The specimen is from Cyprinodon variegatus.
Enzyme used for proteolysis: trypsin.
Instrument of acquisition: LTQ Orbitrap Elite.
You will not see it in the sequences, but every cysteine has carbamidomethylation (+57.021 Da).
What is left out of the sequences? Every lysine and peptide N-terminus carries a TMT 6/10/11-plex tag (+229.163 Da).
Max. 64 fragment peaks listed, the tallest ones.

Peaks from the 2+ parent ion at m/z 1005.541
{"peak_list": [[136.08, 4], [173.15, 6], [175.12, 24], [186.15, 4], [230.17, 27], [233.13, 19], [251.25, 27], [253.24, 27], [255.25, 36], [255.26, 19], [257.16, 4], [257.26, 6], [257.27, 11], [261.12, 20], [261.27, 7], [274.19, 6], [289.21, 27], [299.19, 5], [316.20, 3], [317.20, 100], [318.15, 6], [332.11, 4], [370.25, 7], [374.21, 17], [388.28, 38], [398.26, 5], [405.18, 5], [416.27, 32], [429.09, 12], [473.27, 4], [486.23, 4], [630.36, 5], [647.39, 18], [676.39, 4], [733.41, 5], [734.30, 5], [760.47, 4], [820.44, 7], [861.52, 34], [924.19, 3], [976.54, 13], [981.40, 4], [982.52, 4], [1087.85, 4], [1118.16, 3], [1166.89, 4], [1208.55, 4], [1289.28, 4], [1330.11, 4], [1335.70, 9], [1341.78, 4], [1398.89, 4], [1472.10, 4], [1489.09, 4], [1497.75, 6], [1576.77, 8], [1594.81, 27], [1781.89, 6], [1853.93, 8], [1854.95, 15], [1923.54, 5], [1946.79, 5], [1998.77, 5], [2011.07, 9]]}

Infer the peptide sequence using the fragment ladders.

Precursor m/z 1005.541, charge 2+, neutral mass 2009.067 Da.

Here is the y series, read from the C-terminus and starting from water plus a proton (19.018):
y1 175.12: +156.10 = R
y2 274.19: +99.07 = V
y? 647.39: +373.20 = an open gap
y? 760.47: +113.08 = L/I
y? 861.52: +101.05 = T
y? 976.54: +115.02 = D
y? 1497.75: +521.21 = an open gap
y? 1594.81: +97.06 = P
The whole peptide (MH+) lies 415.26 above the last y ion, matching maybe S + V, after taking off the terminal +229.16; order not shown

b fragments, read from the N-terminus, starting with one proton (1.007):
b1 317.20: +316.19 = S with the terminal +229.16
b2 416.27: +99.07 = V
b4 676.39: +260.12 = maybe L/I + M(+15.99), or P + Y; order not shown
b5 733.41: +57.02 = G
b6 820.44: +87.03 = S

Between the cleavages of b 676.39 and y 1497.75, by the precursor mass: 163.06 = Y
Between the cleavages of b 820.44 and y 976.54, by the precursor mass: 214.10 = maybe D + V; order not shown

From these steps alone: SVPYGS[gap 214.10]DTL[gap 373.20]VR. Any L could be I.

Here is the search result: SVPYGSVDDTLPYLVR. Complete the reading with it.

- VD: calculated 214.095, observed 214.10
- PYL: calculated 373.200, observed 373.20
Calculated mass 2009.067 Da; observed 2009.067 Da.

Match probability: 99%
Explained peaks: y1 175.12, y2 274.19, y5 647.39, y6 760.47, y7 861.52, y8 976.54, y13 1497.75, y14 1594.81, b1 317.20, b2 416.27, b4 676.39, b5 733.41, b6 820.44, y2-NH3 257.16, y3-NH3 370.25, y5-NH3 630.36, b2-H2O 398.26, a1 289.21, a2 388.28, internal PY-CO 233.13, internal PY 261.12, internal PYG 318.15, internal DDT 332.11, internal LPY 374.21, internal PYGS 405.18, internal PYLV 473.27, Y immonium 136.08, cleaved tag 230.17